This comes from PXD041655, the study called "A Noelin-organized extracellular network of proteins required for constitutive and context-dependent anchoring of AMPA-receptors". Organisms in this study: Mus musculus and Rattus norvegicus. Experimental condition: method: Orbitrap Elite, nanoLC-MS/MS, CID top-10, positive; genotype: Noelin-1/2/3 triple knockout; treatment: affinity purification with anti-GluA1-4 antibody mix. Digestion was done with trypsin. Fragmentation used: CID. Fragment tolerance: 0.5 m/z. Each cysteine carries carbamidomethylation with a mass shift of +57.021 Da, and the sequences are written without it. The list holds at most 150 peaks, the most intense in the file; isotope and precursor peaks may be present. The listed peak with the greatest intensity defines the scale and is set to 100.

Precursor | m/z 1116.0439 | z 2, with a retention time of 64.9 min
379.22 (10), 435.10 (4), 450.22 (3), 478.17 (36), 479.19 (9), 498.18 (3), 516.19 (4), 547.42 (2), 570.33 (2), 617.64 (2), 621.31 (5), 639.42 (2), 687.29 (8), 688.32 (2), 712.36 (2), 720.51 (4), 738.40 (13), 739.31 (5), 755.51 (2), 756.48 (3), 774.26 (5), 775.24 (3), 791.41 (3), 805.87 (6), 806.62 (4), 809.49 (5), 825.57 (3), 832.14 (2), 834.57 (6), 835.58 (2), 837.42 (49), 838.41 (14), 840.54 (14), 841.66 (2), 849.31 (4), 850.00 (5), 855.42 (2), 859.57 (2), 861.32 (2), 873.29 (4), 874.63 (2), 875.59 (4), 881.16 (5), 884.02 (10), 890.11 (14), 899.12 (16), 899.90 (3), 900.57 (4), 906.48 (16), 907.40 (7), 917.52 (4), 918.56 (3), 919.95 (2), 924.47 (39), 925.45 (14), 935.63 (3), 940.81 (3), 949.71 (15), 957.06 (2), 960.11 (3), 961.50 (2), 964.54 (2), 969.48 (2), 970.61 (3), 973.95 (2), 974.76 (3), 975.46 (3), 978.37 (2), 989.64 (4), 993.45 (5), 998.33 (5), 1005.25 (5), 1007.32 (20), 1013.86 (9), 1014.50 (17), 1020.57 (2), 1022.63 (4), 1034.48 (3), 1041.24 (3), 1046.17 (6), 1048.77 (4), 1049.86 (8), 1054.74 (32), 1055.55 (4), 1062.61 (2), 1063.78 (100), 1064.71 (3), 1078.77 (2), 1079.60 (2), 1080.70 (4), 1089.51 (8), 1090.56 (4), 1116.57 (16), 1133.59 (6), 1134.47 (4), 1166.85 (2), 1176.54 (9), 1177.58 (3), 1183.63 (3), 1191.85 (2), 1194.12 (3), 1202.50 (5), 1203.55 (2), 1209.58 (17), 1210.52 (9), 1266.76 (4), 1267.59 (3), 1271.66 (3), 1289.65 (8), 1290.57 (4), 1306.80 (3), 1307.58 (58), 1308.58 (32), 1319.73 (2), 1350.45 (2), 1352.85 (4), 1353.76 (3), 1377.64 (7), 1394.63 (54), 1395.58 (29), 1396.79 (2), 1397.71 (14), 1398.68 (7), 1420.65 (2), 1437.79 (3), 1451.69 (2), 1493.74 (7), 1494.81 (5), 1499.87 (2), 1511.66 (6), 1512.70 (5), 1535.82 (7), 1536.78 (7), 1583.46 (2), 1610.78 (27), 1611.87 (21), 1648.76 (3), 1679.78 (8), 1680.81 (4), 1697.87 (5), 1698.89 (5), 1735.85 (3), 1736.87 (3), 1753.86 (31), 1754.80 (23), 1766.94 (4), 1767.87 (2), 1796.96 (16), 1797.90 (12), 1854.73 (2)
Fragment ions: 379.22 (b4) | 450.22 (a5) | 478.17 (b5) | 479.19 (b5 isotope) | 547.42 (a6) | 621.31 (y6) | 738.40 (b7) | 739.31 (b7 isotope) | 809.49 (a8) | 837.42 (b8) | 838.41 (b8 isotope) | 840.54 (b17-H2O 2+) | 890.11 (b18-H2O 2+) | 899.12 (b18 2+) | 906.48 (b9-H2O) | 907.40 (b9-H2O isotope) | 924.47 (b9) | 925.45 (b9 isotope) | 949.71 (b19 2+) | 993.45 (a10) | 1054.74 (b21-H2O 2+) | 1063.78 (b21 2+) | 1209.58 (b12) | 1210.52 (y12) | 1266.76 (b13) | 1267.59 (b13 isotope) | 1289.65 (y13-H2O) | 1307.58 (y13) | 1308.58 (y13 isotope) | 1377.64 (y14-NH3) | 1394.63 (y14) | 1395.58 (y14 isotope) | 1397.71 (b14) | 1398.68 (b14 isotope) | 1511.66 (b15) | 1512.70 (b15 isotope) | 1610.78 (b16) | 1611.87 (b16 isotope) | 1679.78 (b17-H2O) | 1697.87 (b17) | 1698.89 (b17 isotope) | 1735.85 (y17-H2O) | 1753.86 (y17) | 1754.80 (y17 isotope) | 1796.96 (b18) | 1797.90 (b18 isotope)
Peptide call: AVHAVPYVSPGMGMNVSVTDLS (0.99)
Mods: none
Monoisotopic mass: 2230.0762 Da
Error: -1.3 ppm
Explained intensity: 66%
Bonds covered: 15 of 21
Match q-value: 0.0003
Observed mass: 2230.073 Da